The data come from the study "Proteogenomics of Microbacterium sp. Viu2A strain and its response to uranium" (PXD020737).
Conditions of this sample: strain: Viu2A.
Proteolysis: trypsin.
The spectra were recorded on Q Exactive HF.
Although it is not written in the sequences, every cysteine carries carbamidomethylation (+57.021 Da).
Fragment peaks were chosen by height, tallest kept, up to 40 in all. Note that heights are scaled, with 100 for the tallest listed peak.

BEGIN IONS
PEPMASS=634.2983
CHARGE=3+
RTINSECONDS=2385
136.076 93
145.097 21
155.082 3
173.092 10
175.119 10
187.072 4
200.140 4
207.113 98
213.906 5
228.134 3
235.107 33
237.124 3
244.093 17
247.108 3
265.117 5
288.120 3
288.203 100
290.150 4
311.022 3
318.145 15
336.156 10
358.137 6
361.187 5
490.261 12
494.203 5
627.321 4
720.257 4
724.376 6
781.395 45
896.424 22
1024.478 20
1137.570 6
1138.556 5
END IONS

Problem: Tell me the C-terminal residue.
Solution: Arginine [R].

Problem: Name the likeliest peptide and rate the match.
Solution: AYTADQNLQDGPHSDLR, confident, 99%

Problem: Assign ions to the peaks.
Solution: 175.119 is y1, 288.203 is y2, 490.261 is y4, 627.321 is y5, 724.376 is y6, 781.395 is y7, 896.424 is y8, 1024.478 is y9, 1137.570 is y10, 235.107 is b2, 336.156 is b3, 237.124 is y4-NH3²⁺, 318.145 is b3-H2O, 207.113 is a2, 145.097 is internal TA-CO, 155.082 is internal GP, 173.092 is internal TA, 187.072 is internal AD, 200.140 is internal NL-CO, 228.134 is internal NL, 244.093 is internal DQ, 247.108 is internal YT-H2O, 265.117 is internal YT, 288.120 is internal TAD, 358.137 is internal DQN, 136.076 is Imm-Y

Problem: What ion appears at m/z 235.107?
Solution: m/z 235.107 = b2; the first 2 residues (AY), charge 1+.